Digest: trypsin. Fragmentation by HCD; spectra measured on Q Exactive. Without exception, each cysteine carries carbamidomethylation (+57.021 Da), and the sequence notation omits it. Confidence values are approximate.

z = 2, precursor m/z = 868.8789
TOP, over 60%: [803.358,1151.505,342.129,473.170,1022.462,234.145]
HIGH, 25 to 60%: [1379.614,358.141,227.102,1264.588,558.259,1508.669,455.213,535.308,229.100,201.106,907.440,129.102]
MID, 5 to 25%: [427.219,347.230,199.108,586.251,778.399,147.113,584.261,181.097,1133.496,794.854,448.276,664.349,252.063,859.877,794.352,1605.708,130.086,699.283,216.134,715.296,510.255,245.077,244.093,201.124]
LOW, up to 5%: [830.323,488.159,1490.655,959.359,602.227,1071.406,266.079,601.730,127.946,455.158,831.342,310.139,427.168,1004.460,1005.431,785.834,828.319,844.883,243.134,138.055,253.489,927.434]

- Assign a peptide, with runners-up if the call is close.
  MPEDIEDENESTLSK
Confidence: confident
Alternatives: none found

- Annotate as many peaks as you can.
  147.113 = y1 | 234.145 = y2 | 347.230 = y3 | 448.276 = y4 | 535.308 = y5 | 664.349 = y6 | 778.399 = y7 | 907.440 = y8 | 1022.462 = y9 | 1151.505 = y10 | 1264.588 = y11 | 1379.614 = y12 | 1508.669 = y13 | 1605.708 = y14 | 803.358 = y14^2 | 229.100 = b2 | 358.141 = b3 | 473.170 = b4 | 586.251 = b5 | 715.296 = b6 | 830.323 = b7 | 959.359 = b8 | 129.102 = y1-H2O | 130.086 = y1-NH3 | 216.134 = y2-H2O | 1004.460 = y9-H2O | 1005.431 = y9-NH3 | 1133.496 = y10-H2O | 1490.655 = y13-H2O | 794.352 = y14-H2O^2 | 455.158 = b4-H2O | 201.106 = a2 | 558.259 = a5 | 859.877 = precursor-H2O^2 | 199.108 = PE-CO internal | 201.124 = LS internal | 227.102 = PE internal | 243.134 = IE internal | 244.093 = EN internal | 245.077 = ED internal | 342.129 = PED internal | 455.213 = PEDI internal | 488.159 = EDEN internal | 699.283 = PEDIED internal | 794.854 = y14-H2O^2 M+1

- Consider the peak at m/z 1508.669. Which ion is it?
  m/z 1508.669 = y13; the last 13 residues (EDIEDENESTLSK), charge 1+.

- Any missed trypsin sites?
  The peptide contains none.

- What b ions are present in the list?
  b2, b3, b4, b5, b6, b7 and b8.

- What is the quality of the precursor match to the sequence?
  The error is -1.5 ppm, given a calculated m/z of 868.8802.